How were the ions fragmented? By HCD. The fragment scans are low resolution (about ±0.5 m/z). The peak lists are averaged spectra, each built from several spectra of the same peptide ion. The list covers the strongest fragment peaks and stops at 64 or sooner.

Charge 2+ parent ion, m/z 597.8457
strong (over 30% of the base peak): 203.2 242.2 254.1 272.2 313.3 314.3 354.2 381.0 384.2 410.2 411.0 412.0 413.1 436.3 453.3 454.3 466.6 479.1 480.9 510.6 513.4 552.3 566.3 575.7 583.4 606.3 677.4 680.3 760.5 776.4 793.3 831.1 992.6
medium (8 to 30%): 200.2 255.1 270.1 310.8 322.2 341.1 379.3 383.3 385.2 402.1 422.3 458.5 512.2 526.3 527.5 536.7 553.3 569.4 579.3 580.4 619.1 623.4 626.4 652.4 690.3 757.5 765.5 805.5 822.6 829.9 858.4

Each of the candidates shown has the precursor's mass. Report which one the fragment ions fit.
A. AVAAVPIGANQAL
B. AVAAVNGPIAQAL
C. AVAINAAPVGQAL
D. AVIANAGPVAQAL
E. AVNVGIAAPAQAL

B, sequence AVAAVNGPIAQAL. How many b and y ions does each candidate match? 5 for A, 10 for B, 3 for C, 4 for D and 5 for E.

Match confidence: 99%
Ions assigned:
y(2)	203.2
b(3)	242.2
b(4)	313.3
y(4)-H2O	384.2
y(4)	402.1
b(6)	526.3
b(7)	583.4
y(7)-NH3 or a(8)	652.4
b(8)	680.3
b(11)	992.6